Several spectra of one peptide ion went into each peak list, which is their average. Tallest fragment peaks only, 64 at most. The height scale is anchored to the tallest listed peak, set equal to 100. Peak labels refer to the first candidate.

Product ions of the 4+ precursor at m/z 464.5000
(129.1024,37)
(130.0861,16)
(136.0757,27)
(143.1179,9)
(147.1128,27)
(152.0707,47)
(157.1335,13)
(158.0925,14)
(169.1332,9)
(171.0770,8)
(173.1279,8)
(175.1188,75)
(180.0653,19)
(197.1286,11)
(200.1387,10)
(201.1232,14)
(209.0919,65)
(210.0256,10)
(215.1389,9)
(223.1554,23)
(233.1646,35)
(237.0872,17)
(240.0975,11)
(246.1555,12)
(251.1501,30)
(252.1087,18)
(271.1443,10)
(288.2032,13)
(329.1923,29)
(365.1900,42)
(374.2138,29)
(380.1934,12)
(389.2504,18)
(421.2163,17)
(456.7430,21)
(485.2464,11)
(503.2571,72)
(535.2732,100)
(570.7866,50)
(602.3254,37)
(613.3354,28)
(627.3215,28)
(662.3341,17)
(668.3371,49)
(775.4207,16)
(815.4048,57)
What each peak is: 175.1188 (y1+), 246.1555 (y2+), 374.2138 (y3+), 503.2571 (y4+), 602.3254 (y5+), 421.2163 (b7++), 535.2732 (b9++), 570.7866 (b10++), 158.0925 (y1-NH3+), 485.2464 (y4-H2O+)
Leading candidate: LRNGERDIDALVEQAR (prob. 0.99)
Formula: C76H131N27O27 | Theoretical neutral mass: 1853.9708 Da | Intensity explained: 34% | Backbone bonds with an ion: 8 of 15 | Protein's organism: Escherichia coli

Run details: The sample originates from Escherichia coli. The data were collected using HCD fragmentation.